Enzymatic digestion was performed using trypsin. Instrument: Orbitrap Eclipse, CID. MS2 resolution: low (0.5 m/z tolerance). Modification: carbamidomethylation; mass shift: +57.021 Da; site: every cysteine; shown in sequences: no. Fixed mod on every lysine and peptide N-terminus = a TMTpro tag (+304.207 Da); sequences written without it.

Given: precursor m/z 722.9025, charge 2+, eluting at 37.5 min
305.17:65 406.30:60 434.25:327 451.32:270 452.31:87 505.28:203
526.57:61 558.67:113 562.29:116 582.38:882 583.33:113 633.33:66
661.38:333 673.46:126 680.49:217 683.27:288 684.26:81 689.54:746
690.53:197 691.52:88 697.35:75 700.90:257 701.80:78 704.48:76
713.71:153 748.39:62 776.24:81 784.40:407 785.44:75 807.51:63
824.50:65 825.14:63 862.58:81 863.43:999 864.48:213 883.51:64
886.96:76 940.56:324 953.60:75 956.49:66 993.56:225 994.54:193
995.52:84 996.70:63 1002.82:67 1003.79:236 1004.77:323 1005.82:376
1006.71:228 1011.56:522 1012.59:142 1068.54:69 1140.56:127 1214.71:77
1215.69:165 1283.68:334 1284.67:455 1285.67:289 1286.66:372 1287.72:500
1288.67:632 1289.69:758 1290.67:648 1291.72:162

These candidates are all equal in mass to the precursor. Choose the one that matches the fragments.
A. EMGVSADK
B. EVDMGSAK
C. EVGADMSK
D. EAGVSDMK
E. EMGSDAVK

Choice D (EAGVSDMK). b and y ions with a match: 4 for A, 4 for B, 7 for C, 14 for D and 5 for E.

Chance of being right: 99%
Fragment matches:
406.30 → a1
434.25 → b1
451.32 → y1
452.31 → y1 13C
505.28 → b2
562.29 → b3
582.38 → y2
583.33 → y2 13C
633.33 → a4
661.38 → b4
697.35 → y3
713.71 → precursor-H2O 2+
748.39 → b5
784.40 → y4
785.44 → y4 13C
863.43 → b6
864.48 → b6 13C
883.51 → y5
940.56 → y6
993.56 → y7-H2O
1011.56 → y7
1012.59 → y7 13C